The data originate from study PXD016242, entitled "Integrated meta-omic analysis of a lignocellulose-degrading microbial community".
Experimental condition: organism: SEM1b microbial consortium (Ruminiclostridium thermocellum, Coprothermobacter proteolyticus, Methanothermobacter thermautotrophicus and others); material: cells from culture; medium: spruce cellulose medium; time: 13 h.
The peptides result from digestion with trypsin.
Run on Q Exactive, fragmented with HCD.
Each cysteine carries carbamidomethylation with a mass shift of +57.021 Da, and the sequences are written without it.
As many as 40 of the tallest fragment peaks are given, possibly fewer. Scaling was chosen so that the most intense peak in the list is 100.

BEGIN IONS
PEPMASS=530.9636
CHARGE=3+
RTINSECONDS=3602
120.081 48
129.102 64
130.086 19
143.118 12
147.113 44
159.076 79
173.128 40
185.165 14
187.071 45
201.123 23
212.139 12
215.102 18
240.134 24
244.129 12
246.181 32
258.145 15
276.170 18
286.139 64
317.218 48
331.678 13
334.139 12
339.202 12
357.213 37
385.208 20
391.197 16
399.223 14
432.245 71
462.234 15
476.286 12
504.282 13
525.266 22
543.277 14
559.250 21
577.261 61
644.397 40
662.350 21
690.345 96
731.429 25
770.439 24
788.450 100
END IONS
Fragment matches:
147.113,y1 +K
246.181,y2 +V
317.218,y3 +A
432.245,y4 +D
644.397,y6 +IV
731.429,y7 +S
788.450,y8 +G
187.071,b2 +DA
334.139,b3 +F
462.234,b4 +K
577.261,b5 +D
690.345,b6 +L
129.102,y1-H2O
130.086,y1-NH3
357.213,y7-H2O²⁺
770.439,y8-H2O
559.250,b5-H2O
159.076,a2
662.350,a6
173.128,internal-SI-CO
201.123,internal-SI
215.102,internal-VD
240.134,internal-LGS-H2O
244.129,internal-KD
258.145,internal-LGS
276.170,internal-FK
286.139,internal-VDA
385.208,internal-VDAV
391.197,internal-FKD
399.223,internal-DLLG
504.282,internal-FKDL
120.081,imm(F)
ID: DAFKDLLGSIVDAVK - 99%
Formula: C72H119N17O23 | Calculated monoisotopic mass: 1589.8665 Da | Mass error: +1.6 ppm | Share of listed intensity explained: 91% | Backbone bonds with an ion: 12 of 14 | Protein match: Cell shape-determining protein MreB (mreB, B5Y7Z0) | Organism: Coprothermobacter proteolyticus | Neutral mass: 1589.869 Da